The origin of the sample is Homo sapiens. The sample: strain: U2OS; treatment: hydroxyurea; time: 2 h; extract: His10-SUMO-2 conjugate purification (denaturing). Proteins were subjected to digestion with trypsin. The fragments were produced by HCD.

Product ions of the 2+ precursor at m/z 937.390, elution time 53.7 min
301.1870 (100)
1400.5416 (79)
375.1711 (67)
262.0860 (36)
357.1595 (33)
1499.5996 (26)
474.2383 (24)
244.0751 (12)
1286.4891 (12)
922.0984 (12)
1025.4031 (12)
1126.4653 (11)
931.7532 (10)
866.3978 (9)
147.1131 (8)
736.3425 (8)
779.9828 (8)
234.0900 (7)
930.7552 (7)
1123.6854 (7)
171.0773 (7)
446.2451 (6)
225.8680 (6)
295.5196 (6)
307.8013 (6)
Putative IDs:
* C[+57.0215]TLVNC[+57.0215]TC[+57.0215]EC[+57.0215]FQPGK (99%)
Modified residues: carbamidomethylation on C1, carbamidomethylation on C6, carbamidomethylation on C8 and carbamidomethylation on C10
Chemical formula: C75H120N22O26S4
Share of listed intensity explained: 85%
Neutral mass: 1872.765 Da
Residues the ladder does not order: C1-T2, C8-E9, C10-Q12, P13-G14
Peaks accounted for:
y1	147.11
a2	234.09
b2-18	244.08
b2	262.09
y3	301.19
b3-18	357.16
b3	375.17
a4	446.25
b4	474.24
y6	736.34
y8	1025.40
y9	1126.47
y10	1286.49
y11	1400.54
y12	1499.60